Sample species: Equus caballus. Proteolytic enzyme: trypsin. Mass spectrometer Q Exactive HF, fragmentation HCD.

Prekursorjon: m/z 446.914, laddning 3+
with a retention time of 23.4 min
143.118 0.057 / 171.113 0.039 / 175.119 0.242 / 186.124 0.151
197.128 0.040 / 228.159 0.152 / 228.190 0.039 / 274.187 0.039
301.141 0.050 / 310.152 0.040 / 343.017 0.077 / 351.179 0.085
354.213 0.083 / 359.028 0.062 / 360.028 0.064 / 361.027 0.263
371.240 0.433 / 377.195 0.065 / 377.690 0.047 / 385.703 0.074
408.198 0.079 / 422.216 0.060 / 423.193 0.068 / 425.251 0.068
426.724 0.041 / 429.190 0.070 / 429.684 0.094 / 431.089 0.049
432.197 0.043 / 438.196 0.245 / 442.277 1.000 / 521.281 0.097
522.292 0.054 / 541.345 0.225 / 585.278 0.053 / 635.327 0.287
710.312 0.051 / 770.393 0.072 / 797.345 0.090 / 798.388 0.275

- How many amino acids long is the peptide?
  The peptide is 12 residues long.

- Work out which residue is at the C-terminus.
  Arginine, written R.

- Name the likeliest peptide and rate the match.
  NVHGINYVAPVR
Confidence: very high, 99%

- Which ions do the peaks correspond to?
  int(GI-CO) = 143.12, int(GI) = 171.11, y1 = 175.12, y3++ = 186.12, int(PV) = 197.13, y2 = 274.19, b3 = 351.18, y3-NH3 = 354.21, y3 = 371.24, b4 = 408.20, int(HGIN) = 422.22, y4-NH3 = 425.25, y4 = 442.28, b5 = 521.28, y5 = 541.35, b6 = 635.33, a7 = 770.39, b7 = 798.39

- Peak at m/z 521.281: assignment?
  The peak at m/z 521.281 is assigned to b5, which represents the first 5 residues (NVHGI), charge 1+.